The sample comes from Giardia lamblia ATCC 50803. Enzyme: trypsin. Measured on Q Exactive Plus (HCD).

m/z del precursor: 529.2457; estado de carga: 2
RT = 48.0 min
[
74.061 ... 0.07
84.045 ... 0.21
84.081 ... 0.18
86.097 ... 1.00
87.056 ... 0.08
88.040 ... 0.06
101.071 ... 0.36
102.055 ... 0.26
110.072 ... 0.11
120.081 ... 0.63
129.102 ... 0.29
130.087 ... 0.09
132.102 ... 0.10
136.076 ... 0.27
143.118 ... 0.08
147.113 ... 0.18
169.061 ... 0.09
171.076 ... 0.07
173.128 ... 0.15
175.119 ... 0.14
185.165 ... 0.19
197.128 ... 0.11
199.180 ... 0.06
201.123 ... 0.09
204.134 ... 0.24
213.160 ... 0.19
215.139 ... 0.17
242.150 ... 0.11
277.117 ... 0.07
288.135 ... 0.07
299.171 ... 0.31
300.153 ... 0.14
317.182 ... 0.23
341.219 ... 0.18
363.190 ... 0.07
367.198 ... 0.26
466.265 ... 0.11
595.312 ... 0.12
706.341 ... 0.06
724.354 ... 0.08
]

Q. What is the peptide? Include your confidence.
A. {"EGFEEVYGK": "high, 99%"}

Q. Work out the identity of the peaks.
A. immonium E-H2O 84.045; immonium K-NH3 84.081; a1 102.055; immonium F 120.081; y1-H2O 129.102; y1-NH3 130.087; immonium Y 136.076; y1 147.113; b2-H2O 169.061; y2 204.134; y3 367.198; y4 466.265; y5 595.312; y6-H2O 706.341; y6 724.354

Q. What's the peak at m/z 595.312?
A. The ion observed at m/z 595.312 is y5. It represents the last 5 residues (EVYGK), charge 1+.

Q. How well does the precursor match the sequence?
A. The error is +0.4 ppm relative to the theoretical m/z of 529.2455.

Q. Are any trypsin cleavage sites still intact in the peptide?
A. Zero.